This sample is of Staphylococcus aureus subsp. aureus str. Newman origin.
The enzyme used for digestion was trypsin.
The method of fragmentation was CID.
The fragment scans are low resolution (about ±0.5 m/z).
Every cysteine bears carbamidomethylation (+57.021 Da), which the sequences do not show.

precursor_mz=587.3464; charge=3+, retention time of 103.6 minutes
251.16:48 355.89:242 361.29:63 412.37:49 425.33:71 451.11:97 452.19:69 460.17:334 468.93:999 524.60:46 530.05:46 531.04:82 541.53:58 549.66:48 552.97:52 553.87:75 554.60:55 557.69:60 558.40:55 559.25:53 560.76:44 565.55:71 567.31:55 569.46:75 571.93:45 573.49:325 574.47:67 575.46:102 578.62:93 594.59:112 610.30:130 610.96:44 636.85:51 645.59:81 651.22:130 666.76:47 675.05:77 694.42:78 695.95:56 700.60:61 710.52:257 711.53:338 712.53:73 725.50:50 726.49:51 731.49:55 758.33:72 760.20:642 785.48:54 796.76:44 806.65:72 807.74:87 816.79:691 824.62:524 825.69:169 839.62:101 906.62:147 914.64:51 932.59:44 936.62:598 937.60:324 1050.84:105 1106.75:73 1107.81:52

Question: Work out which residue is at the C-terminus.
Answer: Arginine (R)

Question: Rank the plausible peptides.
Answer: {"KLGIELGIPEHLVWR": "99%"}

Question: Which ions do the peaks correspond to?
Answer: {"361.29": "y2 +WR", "573.49": "y4 +LV", "710.52": "y5 +H", "355.89": "y5(2+)", "839.62": "y6 +E", "936.62": "y7 +P", "468.93": "y7(2+)", "1106.75": "y9 +GI", "553.87": "y9(2+)", "610.30": "y10(2+) +L", "675.05": "y11(2+) +E", "731.49": "y12(2+) +I", "760.20": "y13(2+) +G", "816.79": "y14(2+) +L", "412.37": "b4", "541.53": "b5 +E", "711.53": "b7 +LG", "824.62": "b8 +I", "1050.84": "b10 +PE", "594.59": "b11(2+) +H", "651.22": "b12(2+) +L", "700.60": "b13(2+) +V", "807.74": "y14-H2O(2+)", "806.65": "b8-H2O", "574.47": "y4 13C", "712.53": "b7 13C", "825.69": "b8 13C", "937.60": "y7 13C", "1107.81": "y9 13C"}

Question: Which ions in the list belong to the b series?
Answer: b4, b5, b7, b8, b10, b11, b12 and b13.

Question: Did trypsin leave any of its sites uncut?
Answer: missed=1; after K1.

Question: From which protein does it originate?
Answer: GMP synthase [glutamine-hydrolyzing] (guaA, A6QE71), residues 374 to 388.

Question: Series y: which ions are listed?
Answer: y2, y4, y5, y6, y7, y9, y10, y11, y12, y13 and y14.